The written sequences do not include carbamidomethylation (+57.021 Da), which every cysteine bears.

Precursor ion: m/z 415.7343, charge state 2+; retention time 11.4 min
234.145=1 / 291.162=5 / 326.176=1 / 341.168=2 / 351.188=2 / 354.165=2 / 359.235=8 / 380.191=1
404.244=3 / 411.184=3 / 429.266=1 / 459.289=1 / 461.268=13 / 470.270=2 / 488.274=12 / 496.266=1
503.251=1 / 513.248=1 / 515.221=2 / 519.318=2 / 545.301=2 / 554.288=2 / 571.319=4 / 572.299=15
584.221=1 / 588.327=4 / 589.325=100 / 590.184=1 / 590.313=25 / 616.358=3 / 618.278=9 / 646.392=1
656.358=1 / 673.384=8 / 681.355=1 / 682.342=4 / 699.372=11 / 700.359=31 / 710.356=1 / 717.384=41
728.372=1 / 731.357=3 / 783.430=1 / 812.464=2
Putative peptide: LQTELAR - 0.98
Matched intensity: 67%
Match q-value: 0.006
Source protein: Band 7 domain-containing protein (PDIGIT_LOCUS8175, A0A9W4UIV3)
Location: 90-96
Measured neutral mass: 829.454 Da
Residues the ladder does not order: L5-A6
Fragment assignments:
b3-NH3: 326.176
y3: 359.235
y4-H2O: 470.270
y4: 488.274
y5-H2O: 571.319
y5-NH3: 572.299
y5: 589.325
b6: 656.358
y6-H2O: 699.372
y6-NH3: 700.359
y6: 717.384

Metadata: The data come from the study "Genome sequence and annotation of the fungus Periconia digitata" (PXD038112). The sample material stems from Periconia digitata. Protein digestion was performed with trypsin. Instrument used: timsTOF Pro.